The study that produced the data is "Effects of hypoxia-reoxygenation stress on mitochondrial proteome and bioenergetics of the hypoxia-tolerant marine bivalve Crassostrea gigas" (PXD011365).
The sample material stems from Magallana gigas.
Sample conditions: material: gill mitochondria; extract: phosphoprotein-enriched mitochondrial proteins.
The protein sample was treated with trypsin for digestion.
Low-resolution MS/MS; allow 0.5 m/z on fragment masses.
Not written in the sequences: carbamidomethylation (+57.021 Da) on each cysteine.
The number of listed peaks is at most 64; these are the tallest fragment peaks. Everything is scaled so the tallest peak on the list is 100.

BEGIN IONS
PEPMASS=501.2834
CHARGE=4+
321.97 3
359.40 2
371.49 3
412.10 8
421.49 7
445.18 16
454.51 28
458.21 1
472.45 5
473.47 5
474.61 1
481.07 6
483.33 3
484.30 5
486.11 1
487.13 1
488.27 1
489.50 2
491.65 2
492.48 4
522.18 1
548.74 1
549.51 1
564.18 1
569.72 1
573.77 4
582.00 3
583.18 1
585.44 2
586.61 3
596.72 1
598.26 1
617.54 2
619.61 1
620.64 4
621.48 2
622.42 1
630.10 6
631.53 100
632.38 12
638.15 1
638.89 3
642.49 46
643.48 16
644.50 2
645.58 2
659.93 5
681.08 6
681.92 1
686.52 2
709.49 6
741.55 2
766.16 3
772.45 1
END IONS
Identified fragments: b12(3+) or y4-H2O = 454.51, b10(2+) = 582.00, y5 = 585.44, b11(2+) = 631.53, y6 = 642.49, y6 M+1 = 643.48, b12(2+) = 681.08, b13(2+) = 709.49, y7 = 741.55
Call: VPVYEHHEGNVVGLLLVK [99%]
Monoisotopic mass: 2001.1047 Da | Precursor mass error: -0.1 ppm | Cleavages seen: 4 of 17 | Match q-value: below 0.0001 | Protein: Metal transporter CNNM2 (CGI_10016516, K1QWS8) | Neutral mass: 2001.104 Da | Order not shown by the fragments: V1-N10, L14-K18